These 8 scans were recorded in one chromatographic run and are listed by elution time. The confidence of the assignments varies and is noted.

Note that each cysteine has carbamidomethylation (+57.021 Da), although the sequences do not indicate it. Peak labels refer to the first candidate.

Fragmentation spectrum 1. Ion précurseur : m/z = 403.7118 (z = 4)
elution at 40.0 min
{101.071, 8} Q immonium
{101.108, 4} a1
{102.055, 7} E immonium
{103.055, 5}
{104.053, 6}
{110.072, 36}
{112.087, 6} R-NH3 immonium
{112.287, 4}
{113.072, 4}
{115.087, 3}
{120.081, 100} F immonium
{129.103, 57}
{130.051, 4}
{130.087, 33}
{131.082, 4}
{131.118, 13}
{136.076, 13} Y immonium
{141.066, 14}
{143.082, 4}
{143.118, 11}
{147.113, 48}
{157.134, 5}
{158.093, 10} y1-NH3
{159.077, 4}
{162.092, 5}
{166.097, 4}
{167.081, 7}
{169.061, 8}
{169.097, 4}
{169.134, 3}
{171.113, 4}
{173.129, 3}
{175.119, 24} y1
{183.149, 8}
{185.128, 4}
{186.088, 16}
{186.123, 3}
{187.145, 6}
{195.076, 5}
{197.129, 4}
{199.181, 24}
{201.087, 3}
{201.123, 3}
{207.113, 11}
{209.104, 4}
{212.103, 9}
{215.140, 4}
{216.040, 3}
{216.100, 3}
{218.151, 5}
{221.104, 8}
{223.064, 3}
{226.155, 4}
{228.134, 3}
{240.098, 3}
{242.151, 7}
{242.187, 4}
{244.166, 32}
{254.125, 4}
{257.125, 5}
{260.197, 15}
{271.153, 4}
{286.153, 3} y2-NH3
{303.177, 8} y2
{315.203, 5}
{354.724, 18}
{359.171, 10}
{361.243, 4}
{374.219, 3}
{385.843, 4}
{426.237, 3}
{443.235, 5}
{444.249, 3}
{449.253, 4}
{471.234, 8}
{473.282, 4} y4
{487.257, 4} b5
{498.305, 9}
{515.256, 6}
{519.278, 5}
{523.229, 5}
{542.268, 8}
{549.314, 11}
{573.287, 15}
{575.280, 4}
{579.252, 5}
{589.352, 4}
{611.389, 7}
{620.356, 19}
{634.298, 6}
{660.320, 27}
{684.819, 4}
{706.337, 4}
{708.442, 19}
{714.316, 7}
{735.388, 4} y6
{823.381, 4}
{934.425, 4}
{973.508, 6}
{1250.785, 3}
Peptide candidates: {"KAAESARYFDAVQR": "possible, 55%", "LLQM(ox)HANNREEIK": "unlikely, 15%", "something else": "unlikely, 30%"}

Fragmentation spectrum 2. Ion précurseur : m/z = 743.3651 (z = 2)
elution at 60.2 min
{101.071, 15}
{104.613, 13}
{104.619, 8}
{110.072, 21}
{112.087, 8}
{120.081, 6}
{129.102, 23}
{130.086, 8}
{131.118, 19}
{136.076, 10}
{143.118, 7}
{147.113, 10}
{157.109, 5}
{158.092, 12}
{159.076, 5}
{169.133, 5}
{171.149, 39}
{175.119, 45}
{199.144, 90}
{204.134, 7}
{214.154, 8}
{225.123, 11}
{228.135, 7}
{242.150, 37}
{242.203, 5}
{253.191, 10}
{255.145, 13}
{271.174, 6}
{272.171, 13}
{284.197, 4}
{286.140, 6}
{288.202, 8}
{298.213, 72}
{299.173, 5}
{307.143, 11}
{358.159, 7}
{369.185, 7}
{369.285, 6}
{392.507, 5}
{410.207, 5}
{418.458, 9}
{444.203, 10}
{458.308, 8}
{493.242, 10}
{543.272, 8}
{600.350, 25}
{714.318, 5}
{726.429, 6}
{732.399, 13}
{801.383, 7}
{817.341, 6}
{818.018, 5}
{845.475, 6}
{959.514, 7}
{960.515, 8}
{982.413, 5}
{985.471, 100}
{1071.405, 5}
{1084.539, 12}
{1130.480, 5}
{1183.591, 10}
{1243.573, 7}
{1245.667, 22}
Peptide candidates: unassigned

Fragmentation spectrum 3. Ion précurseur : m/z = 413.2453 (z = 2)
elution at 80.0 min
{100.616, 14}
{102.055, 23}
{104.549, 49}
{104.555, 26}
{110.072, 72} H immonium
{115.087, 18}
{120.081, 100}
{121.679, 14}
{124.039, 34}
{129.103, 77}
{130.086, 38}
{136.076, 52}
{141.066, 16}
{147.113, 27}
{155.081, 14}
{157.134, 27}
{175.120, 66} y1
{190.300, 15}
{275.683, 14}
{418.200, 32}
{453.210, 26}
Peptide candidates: {"KATGRHR": "possible, 50%", "something else": "possible, 50%"}

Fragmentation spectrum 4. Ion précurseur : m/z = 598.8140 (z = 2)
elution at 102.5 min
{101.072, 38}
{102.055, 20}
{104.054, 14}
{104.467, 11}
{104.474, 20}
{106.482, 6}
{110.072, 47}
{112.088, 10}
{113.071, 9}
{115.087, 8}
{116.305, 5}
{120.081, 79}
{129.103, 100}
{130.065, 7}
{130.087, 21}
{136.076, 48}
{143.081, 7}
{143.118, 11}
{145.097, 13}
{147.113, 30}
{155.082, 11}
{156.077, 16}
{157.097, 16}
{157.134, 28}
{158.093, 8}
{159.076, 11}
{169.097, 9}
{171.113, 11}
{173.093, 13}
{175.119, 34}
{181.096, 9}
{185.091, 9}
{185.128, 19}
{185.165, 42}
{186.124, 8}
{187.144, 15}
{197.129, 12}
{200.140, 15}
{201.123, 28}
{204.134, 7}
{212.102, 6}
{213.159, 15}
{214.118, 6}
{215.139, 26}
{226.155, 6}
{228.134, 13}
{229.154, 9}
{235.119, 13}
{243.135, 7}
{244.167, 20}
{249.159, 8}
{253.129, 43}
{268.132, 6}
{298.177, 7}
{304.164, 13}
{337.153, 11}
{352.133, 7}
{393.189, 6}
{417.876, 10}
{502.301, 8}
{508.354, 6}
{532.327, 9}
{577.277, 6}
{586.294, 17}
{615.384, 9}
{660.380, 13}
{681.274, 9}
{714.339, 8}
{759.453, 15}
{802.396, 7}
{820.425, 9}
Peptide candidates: unknown

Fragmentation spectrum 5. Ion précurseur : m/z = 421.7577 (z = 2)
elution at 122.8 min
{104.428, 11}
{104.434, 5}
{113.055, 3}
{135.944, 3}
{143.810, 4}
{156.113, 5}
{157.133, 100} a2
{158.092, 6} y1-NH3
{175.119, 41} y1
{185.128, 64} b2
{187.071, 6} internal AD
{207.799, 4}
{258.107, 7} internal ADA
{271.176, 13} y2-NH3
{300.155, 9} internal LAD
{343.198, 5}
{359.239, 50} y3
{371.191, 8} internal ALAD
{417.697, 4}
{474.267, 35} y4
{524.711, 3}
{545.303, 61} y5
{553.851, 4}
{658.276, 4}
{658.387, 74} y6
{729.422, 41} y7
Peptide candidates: {"LALADAIR": "confident, 99%"}

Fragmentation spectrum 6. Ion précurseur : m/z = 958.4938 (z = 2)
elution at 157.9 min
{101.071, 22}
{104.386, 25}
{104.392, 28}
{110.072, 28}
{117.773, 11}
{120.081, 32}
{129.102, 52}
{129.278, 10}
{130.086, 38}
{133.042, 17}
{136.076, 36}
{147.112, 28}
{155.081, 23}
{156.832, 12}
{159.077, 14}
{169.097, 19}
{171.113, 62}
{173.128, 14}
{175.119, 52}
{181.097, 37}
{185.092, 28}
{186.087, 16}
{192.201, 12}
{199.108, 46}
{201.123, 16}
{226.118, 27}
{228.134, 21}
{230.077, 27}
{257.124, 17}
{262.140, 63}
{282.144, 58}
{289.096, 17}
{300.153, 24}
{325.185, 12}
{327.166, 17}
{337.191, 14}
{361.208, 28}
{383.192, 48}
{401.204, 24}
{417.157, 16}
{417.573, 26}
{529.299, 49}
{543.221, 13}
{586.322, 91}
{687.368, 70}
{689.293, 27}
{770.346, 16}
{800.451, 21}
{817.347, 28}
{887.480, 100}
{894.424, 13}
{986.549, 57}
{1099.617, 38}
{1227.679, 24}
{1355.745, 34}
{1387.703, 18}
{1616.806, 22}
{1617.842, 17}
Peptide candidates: no peptide assigned

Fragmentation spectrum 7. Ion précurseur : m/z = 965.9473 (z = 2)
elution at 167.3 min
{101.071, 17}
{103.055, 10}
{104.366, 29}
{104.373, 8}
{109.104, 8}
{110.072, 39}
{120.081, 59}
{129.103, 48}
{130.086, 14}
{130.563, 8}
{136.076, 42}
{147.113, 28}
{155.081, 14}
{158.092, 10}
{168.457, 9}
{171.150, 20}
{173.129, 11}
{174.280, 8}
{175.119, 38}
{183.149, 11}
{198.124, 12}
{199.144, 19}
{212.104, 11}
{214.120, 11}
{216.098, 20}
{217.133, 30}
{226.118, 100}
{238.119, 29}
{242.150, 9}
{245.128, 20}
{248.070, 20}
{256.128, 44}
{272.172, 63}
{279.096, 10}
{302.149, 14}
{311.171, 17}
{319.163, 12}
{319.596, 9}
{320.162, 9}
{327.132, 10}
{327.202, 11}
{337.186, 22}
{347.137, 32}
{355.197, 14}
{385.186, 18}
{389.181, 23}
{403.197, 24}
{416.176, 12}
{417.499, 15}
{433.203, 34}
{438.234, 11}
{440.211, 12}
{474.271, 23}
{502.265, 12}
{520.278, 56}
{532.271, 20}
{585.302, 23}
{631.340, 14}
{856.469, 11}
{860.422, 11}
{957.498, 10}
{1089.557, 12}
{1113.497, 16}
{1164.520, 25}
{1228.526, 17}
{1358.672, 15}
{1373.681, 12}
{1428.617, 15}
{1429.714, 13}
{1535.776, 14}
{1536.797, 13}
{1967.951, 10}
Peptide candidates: unidentified

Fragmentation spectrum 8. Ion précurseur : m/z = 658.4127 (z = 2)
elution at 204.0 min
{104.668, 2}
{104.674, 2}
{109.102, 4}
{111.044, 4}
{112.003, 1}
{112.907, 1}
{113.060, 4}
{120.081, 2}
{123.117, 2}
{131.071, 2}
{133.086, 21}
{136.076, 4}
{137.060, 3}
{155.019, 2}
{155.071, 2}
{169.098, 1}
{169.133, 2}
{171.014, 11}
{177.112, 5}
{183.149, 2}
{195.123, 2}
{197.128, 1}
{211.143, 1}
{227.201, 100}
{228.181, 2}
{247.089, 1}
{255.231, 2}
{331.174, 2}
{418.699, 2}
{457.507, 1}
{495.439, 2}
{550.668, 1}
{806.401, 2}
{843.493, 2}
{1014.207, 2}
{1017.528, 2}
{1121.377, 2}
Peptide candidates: unknown

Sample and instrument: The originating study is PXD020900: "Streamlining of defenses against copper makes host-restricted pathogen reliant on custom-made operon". The sample under study is from Bordetella bronchiseptica. The sample: material: cells; medium: Stainer-Scholte medium. Proteolytic enzyme: trypsin. Data were collected on Q Exactive.